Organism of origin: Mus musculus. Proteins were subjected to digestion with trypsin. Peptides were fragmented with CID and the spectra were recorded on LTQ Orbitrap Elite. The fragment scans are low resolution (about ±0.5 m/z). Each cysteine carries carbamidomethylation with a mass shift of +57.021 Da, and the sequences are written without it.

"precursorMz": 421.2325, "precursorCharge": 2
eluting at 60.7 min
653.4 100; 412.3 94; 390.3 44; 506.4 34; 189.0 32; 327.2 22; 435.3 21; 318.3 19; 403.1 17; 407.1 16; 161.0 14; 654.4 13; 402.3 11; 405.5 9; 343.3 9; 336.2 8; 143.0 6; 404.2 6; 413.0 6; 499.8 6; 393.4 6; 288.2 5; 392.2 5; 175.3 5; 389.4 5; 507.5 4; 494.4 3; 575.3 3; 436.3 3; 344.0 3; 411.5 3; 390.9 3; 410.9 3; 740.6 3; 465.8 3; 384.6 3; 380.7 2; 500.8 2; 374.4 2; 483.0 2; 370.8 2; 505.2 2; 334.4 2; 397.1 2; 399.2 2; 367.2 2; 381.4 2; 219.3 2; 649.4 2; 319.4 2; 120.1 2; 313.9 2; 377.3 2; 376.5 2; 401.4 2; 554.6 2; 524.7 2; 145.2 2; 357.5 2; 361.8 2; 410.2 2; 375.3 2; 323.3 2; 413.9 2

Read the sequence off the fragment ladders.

The 2+ precursor at m/z 421.2325 corresponds to a neutral mass of 840.450 Da.

y ladder (C-terminus first), start = water + proton (19.018):
y1 175.3: +156.3 = R
y2 288.2: +112.9 = L/I
y3 435.3: +147.1 = F
y4 506.4: +71.1 = A
y5 653.4: +147.0 = F
Last y ion to whole peptide (MH+): 188.1 = tentatively G + M, or S + T, order unknown

Starting from a proton (1.007), the b series reads from the N-terminus:
b2 189.0: +188.0 = tentatively G + M, or S + T, order unknown
b3 336.2: +147.2 = F

Result: [188.0]FAFLR, incomplete where a mass is shown. Leu and Ile weigh the same, so both are written L.

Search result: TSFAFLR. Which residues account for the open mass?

TS accounts for the 188.0 gap (calc. 188.080).
Calculated mass 840.449 Da; observed 840.450 Da.

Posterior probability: 0.99
Fragment matches:
653.4: y(5)
412.3: precursor-H2O(2+)
506.4: y(4)
189.0: b(2)
327.2: y(5)(2+)
435.3: y(3)
161.0: a(2)
654.4: y(5) isotope
336.2: b(3)
288.2: y(2)
175.3: y(1)
507.5: y(4) isotope
436.3: y(3) isotope
370.8: y(6)(2+)
649.4: b(6)-H2O
120.1: immonium F